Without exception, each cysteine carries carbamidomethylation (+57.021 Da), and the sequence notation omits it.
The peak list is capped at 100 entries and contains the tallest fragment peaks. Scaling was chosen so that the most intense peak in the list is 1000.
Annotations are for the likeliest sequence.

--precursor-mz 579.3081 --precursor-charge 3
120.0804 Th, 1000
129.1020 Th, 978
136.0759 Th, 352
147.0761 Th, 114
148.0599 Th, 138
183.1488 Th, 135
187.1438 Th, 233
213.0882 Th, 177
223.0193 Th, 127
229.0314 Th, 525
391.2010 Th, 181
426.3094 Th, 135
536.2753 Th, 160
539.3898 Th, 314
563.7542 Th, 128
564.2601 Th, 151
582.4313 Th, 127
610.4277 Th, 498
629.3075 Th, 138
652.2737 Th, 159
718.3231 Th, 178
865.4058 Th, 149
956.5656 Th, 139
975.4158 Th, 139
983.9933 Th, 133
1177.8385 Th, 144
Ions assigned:
y3 +PM(ox)K: 391.2010
y5 +M(ox)N: 652.2737
y9++: 563.7542
b4: 426.3094
b5 +L: 539.3898
b6 +A: 610.4277
y1-H2O: 129.1020
a6: 582.4313
immonium F: 120.0804
y9++ isotope: 564.2601
Leading candidate: KILALAPTFEM(ox)NPM(ox)K
Assignment confidence: 90%
Molecular formula: C78H130N18O22S2; Error: -1.4 ppm; Intensity explained: 55%; Bond coverage: 5 of 14; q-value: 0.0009; Protein's organism: Homo sapiens; Measured neutral mass: 1734.902 Da

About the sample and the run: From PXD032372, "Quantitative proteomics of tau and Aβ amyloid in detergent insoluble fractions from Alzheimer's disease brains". Sampled organism(s): Homo sapiens. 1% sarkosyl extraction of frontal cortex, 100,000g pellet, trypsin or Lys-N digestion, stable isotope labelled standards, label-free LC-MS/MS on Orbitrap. The sample: material: frontal cortex; clinical group: Alzheimer's disease. The proteins were cleaved with Lys-N. Fragmentation was carried out by HCD, with Orbitrap Eclipse as the instrument.